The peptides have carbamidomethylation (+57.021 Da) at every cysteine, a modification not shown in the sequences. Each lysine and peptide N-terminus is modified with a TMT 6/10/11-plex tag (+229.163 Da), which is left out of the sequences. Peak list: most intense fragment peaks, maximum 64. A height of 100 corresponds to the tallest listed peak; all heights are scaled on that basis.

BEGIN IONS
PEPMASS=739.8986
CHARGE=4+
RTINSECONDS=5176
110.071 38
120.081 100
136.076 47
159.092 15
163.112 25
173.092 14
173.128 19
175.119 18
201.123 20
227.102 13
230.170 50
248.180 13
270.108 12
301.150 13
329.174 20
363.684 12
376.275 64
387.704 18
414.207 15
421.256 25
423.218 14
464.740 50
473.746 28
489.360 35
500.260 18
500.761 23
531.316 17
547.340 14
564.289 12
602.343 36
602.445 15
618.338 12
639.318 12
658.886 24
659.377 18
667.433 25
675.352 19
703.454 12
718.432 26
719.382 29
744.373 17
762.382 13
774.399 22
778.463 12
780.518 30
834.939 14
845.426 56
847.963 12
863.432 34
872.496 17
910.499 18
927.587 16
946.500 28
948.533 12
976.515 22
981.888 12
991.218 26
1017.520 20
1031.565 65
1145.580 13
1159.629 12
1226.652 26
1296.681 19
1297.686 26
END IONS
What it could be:
  QDTTSTIISIASNVAGHPLVWDFVR: 0.90
Mods: only the fixed ones; Elemental formula: C130[13C]4H211N34[15N]O40; Calculated monoisotopic mass: 2955.5657 Da; Precursor mass error: -0.1 ppm; Explained intensity: 35%; Bond coverage: 8 of 24; Protein: Aminopeptidase N (Anpep, P97449); Organism: Mus musculus; Observed mass: 2955.565 Da; Order not shown by the fragments: Q1-T4, I8-V14, A15-H17, P18-D22, F23-V24
Peak assignments: 110.071 is imm. H, 120.081 is imm. F, 159.092 is imm. W, 175.119 is y1, 230.170 is cleaved tag, 301.150 is int(SNV), 421.256 is y3, 675.352 is b4, 744.373 is b5-H2O, 762.382 is b5, 845.426 is b6-H2O, 863.432 is b6, 976.515 is b7, 1031.565 is y8, 1296.681 is y11, 1297.686 is y11 iso1

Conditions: Species sampled: Mus musculus. Conditions of this sample: strain: C57BL/6N; sex: male and female mixed in TMT set. Digestion enzyme: trypsin. MS/MS on Orbitrap Exploris 240, fragmentation by HCD.